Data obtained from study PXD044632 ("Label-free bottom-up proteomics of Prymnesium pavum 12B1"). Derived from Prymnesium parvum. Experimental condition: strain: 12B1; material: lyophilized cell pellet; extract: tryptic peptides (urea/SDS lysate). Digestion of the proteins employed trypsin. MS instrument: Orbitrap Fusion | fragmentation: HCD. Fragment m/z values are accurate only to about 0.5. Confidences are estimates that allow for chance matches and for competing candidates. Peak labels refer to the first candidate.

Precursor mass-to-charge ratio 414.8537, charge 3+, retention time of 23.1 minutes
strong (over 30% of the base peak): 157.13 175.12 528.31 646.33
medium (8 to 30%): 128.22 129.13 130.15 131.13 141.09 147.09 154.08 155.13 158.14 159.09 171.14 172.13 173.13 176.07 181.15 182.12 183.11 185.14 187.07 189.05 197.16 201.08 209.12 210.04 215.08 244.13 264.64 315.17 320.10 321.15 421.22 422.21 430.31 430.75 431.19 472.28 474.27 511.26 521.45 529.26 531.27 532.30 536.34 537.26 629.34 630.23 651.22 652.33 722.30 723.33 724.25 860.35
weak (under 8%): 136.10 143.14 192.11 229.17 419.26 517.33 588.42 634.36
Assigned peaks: 175.12 y1, 421.22 y3, 536.34 y4, 651.22 y5, 722.30 y6, 430.31 y7^2, 185.14 b2, 634.36 y5-17, 157.13 a2 or y1-18
Best match: ALQAHADDMDR
Estimated confidence: 99%
Lower-ranked matches: none found
Modified residues: none | Precursor mass error: -5.3 ppm | Bond coverage: 7 of 10 | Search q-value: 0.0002 | Measured neutral mass: 1241.539 Da | Order taken from the database: A1-L2, Q3-A4, M9-D10